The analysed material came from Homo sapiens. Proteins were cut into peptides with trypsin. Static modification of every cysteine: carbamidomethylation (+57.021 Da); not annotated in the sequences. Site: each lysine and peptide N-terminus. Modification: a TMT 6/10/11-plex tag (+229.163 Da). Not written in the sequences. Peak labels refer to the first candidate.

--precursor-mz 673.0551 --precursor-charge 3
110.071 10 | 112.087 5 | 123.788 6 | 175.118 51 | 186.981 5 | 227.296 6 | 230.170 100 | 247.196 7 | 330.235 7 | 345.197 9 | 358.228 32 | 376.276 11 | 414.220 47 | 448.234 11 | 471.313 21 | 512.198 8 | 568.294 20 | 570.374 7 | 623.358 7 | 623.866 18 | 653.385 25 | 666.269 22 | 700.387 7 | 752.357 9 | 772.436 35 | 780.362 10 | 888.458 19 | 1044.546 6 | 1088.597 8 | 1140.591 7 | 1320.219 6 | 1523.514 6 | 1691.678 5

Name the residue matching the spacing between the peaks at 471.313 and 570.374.
A residue mass of 99.068, that of valine (V), matches the observed gap of 99.061.

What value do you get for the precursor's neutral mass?
2016.143 Da, obtained as 3 × (m/z − 1.00728).

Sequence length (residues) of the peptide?
The peptide is 13 residues long.

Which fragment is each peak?
175.12 → y1+ +R
448.23 → y3+ +CI
888.46 → y7+
623.36 → y8++ +K
358.23 → b1+ +Q
471.31 → b2+ +L
570.37 → b3+ +V
772.44 → b5+ +SD
330.24 → a1+
112.09 → imm(R-NH3)
230.17 → tag ion

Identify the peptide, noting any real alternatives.
#1 QLVSDKPLTECIR: confident